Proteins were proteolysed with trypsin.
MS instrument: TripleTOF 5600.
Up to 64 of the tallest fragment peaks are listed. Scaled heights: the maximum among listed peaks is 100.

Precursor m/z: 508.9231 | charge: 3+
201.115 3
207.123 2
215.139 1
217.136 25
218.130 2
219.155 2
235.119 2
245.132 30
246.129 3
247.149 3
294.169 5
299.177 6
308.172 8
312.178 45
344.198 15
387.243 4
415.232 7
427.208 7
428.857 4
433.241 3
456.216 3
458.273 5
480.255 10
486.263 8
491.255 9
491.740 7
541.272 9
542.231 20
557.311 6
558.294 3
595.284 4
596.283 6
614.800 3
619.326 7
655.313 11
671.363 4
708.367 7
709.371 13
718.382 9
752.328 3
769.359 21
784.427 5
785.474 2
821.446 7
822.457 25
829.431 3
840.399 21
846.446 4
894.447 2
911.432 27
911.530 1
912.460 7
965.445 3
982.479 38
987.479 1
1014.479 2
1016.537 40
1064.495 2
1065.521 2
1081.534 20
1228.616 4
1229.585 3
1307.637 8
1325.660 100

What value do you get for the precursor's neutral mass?
Result 1523.747 Da; calc: (m/z − 1.00728) × 3.

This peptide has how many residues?
14 amino acid residues.

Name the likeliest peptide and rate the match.
AQPFVAAANIDDHR
Reliability: 0.99

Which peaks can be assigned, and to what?
1325.660 = y12, 312.178 = y2, 982.479 = y9, 911.432 = y8, 769.359 = y6, 840.399 = y7, 542.231 = y4, 1081.534 = y10, 344.198 = internal-PFV, 655.313 = y5, 541.272 = y10²⁺, 1307.637 = y12-H2O, 491.740 = y9²⁺, 415.232 = internal-PFVA, 427.208 = y3, 557.311 = internal-PFVAAA, 294.169 = y2-H2O, 1228.616 = y11, 456.216 = y8²⁺, 965.445 = y9-NH3, 752.328 = y6-NH3, 614.800 = y11²⁺, 1064.495 = y10-NH3
Looks chimeric with: GHLLDSFAR, 2+, precursor 508.27. Ions: 308.172 = b3, 480.255 = y4, 595.284 = y5, 708.367 = y6, 821.446 = y7